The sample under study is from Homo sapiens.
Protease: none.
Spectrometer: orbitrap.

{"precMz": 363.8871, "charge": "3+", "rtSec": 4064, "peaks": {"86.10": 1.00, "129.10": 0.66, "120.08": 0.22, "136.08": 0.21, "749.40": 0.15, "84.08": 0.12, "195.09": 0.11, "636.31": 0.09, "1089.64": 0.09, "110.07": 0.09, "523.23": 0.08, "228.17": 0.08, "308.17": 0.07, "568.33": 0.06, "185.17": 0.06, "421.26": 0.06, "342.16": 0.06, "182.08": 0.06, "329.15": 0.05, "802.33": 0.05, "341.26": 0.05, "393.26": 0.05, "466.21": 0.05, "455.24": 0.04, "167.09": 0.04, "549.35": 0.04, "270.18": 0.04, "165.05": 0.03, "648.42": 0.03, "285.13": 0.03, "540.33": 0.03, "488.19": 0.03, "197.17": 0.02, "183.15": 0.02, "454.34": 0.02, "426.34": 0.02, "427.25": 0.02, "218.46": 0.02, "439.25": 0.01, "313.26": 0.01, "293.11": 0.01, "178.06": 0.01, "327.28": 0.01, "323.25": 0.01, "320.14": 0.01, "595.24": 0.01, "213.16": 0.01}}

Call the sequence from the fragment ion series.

Since the precursor at m/z 363.8871 has charge 3+, its neutral mass is 1088.639 Da.

y series, C-terminal end first, starting from the mass of water plus a proton (19.018):
y1 182.08: +163.06 = Y
y2 329.15: +147.07 = F
y3 466.21: +137.06 = H
y4 523.23: +57.02 = G
y5 636.31: +113.08 = L/I
y6 749.40: +113.09 = L/I
How far from the last y ion to MH+? 340.25 = unidentified residues

Here is the b series, read from the N-terminus and starting from a proton (1.007):
b2 213.16: +212.15 = a gap that may be L/I + V (this step gives no order)
b3 341.26: +128.10 = K
b4 454.34: +113.08 = L/I

Putting the steps together: [gap 212.15]KLLGHFY. This is not a full sequence. L = Leu or Ile.

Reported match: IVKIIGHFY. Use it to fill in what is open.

The gap of 212.15 is IV, calculated 212.152.
Whole peptide: calculated 1088.638 Da, measured 1088.639.

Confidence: 0.99
Peak identities: 84.08 imm K-NH3, 86.10 imm L/I, 110.07 imm H, 120.08 imm F, 136.08 imm Y, 167.09 internal GH-CO, 182.08 y1, 185.17 a2, 195.09 internal GH, 213.16 b2, 228.17 internal VK, 285.13 internal HF, 308.17 internal IGH, 313.26 a3, 323.25 b3-H2O, 329.15 y2, 341.26 b3, 342.16 internal GHF, 421.26 internal IIGH, 426.34 a4, 439.25 y7(2+), 454.34 b4, 455.24 internal IGHF, 466.21 y3, 523.23 y4, 636.31 y5, 749.40 y6, 1089.64 parent